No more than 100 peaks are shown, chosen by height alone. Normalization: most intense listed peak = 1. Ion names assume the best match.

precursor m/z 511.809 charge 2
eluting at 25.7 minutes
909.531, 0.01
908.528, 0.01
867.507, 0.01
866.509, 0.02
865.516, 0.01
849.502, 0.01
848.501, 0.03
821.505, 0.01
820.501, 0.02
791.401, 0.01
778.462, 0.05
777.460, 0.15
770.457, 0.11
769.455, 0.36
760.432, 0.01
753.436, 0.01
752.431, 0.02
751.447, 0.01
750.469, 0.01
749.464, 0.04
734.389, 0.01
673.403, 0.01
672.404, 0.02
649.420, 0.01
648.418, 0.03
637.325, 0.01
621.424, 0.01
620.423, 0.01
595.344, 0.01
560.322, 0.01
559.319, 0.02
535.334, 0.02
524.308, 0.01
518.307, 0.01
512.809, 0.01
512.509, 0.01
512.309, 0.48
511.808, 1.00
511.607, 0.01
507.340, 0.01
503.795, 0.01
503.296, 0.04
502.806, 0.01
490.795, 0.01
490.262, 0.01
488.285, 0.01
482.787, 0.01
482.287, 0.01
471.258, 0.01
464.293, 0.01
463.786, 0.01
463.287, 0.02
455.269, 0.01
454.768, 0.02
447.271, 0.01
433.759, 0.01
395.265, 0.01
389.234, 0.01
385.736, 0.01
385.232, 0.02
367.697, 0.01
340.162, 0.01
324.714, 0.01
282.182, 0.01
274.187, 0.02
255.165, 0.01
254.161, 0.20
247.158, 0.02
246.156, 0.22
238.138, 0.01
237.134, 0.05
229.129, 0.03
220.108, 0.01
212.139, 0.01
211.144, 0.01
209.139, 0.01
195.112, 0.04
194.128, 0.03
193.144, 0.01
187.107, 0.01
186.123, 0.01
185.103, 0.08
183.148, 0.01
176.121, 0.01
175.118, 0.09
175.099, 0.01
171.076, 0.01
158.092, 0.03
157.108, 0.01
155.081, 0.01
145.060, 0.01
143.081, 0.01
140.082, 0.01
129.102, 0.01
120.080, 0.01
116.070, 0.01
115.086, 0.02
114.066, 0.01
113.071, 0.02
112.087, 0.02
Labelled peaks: 112.087 is imm. R-17, 157.108 is y1-18, 158.092 is y1-17, 175.118 is y1, 176.121 is y1 13C, 183.148 is int(PL-28), 211.144 is int(PL), 229.129 is y2-17, 237.134 is b2-17, 238.138 is b2-17 13C, 246.156 is y2, 247.158 is y2 13C, 254.161 is b2, 255.165 is b2 13C, 282.182 is int(PLA), 324.714 is b6^2, 385.232 is y7^2, 385.736 is y7^2 13C, 389.234 is b7^2, 395.265 is int(PLAL), 447.271 is b4-17, 454.768 is y8-17^2, 455.269 is y8-17^2 13C, 463.287 is y8^2, 463.786 is y8^2 13C, 471.258 is y4-17, 488.285 is y4, 502.806 is p-18^2, 503.296 is p-17^2, 503.795 is p-17^2 13C, 507.340 is a5, 511.808 is p^2, 512.309 is p^2 13C, 512.809 is p^2 13C2, 518.307 is b5-17, 524.308 is int(PLALE), 535.334 is b5, 559.319 is y5, 560.322 is y5 13C, 595.344 is int(PLALEA), 620.423 is a6, 621.424 is a6 13C, 648.418 is b6, 649.420 is b6 13C, 672.404 is y6, 673.403 is y6 13C, 749.464 is a7, 750.469 is a7 13C, 751.447 is y7-18, 752.431 is y7-17, 753.436 is y7-17 13C, 760.432 is b7-17, 769.455 is y7, 770.457 is y7 13C, 777.460 is b7, 778.462 is b7 13C, 820.501 is a8, 821.505 is a8 13C, 848.501 is b8, 849.502 is b8 13C, 908.528 is y8-17, 909.531 is y8-17 13C
Putative peptide: PRPLALEAR 99%
Chemical formula: C45H79N15O12; Share of listed intensity explained: 89%; Backbone bonds with an ion: 8 of 8; Protein's organism: Homo sapiens; Measured neutral mass: 1021.603 Da

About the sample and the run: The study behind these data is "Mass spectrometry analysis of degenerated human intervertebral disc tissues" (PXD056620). Derived from Homo sapiens. Recorded for this sample: material: intervertebral disc; clinical group: degenerative disc disease. The digestion used trypsin. Recorded with HCD fragmentation (instrument: Q Exactive HF).